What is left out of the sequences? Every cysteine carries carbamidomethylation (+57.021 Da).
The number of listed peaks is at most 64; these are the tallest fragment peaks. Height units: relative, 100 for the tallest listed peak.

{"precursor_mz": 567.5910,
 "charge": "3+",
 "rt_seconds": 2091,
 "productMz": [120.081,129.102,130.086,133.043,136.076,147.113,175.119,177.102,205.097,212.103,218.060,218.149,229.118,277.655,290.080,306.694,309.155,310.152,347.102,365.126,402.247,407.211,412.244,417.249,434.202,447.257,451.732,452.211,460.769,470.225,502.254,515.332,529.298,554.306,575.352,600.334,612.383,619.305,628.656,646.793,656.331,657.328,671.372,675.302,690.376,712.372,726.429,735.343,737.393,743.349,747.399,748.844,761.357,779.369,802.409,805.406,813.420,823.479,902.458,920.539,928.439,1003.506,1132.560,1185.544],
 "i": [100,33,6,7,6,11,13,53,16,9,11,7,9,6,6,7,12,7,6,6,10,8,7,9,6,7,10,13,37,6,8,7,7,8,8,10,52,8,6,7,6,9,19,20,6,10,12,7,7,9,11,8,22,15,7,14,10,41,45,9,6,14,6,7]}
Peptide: GFFGCETPDDKTQAK (firm, 99%)
Modifications: only the fixed ones; Calculated mass: 1699.7512 Da; Error: -0.0 ppm; Explained intensity: 44%; Bonds covered: 11 of 14; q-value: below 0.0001; Protein's organism: Mus musculus; Measured neutral mass: 1699.751 Da; Order not shown by the fragments: G1-F2, C5-E6, T12-Q13
Annotated peaks: 147.113: y1 +K, 218.149: y2 +A, 447.257: y4 +TQ, 575.352: y5 +K, 690.376: y6 +D, 805.406: y7 +D, 902.458: y8 +P, 451.732: y8++, 1003.506: y9 +T, 502.254: y9++, 646.793: y11++ +CE, 675.302: y12++ +G, 748.844: y13++ +F, 205.097: b2 +GF, 129.102: y1-H2O, 130.086: y1-NH3, 177.102: a2, 347.102: int(GCE), 365.126: int(FGC), 120.081: imm. F, 133.043: imm. C(cam)

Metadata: Sample organism: Mus musculus. Protease for the digest: trypsin. The peptide ions were fragmented by HCD; the mass spectrometer was Q Exactive HF.